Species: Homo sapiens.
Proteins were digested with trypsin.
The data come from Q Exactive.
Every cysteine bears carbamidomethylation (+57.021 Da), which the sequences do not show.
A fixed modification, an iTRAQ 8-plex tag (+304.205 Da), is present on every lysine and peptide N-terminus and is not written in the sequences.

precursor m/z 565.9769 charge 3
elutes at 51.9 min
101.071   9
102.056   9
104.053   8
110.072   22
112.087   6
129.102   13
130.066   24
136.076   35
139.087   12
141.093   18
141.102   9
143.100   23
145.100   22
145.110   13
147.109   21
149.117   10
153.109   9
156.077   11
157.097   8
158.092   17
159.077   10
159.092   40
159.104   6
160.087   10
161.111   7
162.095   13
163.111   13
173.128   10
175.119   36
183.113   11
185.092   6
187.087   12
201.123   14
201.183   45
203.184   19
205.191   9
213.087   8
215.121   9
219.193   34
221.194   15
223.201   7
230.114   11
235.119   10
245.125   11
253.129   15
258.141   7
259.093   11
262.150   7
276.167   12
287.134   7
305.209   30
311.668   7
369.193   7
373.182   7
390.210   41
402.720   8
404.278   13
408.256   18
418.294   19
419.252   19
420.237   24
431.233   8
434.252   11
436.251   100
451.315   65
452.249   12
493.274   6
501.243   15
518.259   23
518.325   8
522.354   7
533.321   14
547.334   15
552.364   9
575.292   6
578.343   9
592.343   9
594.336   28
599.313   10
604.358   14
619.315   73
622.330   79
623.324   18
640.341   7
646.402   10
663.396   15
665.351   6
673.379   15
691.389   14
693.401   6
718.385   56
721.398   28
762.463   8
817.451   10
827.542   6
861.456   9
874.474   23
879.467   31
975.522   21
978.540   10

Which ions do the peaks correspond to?
175.119: y1+ +R
262.150: y2+ +S
390.210: y4+ +GA
619.315: y6+ +TQ
718.385: y7+ +V
817.451: y8+ +V
874.474: y9+ +G
975.522: y10+ +T
436.251: b1+ +M
622.330: b2+ +W
721.398: b3+ +V
879.467: b5+ +TG
978.540: b6+ +V
158.092: y1-NH3+
245.125: y2-NH3+
373.182: y4-NH3+
501.243: y5-NH3+
861.456: b5-H2O+
408.256: a1+
594.336: a2+
693.401: a3+
129.102: internal-GV-CO
157.097: internal-GV
159.077: internal-TG
173.128: internal-VT-CO
183.113: internal-VT-H2O
201.123: internal-VT
230.114: internal-TQ
287.134: internal-TQG
101.071: immonium Q
104.053: immonium M
112.087: immonium R-NH3
159.092: immonium W

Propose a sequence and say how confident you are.
1) MWVTGVVTQGASR [99%]

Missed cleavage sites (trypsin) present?
None.

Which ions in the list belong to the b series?
b1, b2, b3, b5 and b6.

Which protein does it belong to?
Lactadherin (MFGE8, Q08431), residues 136 to 148.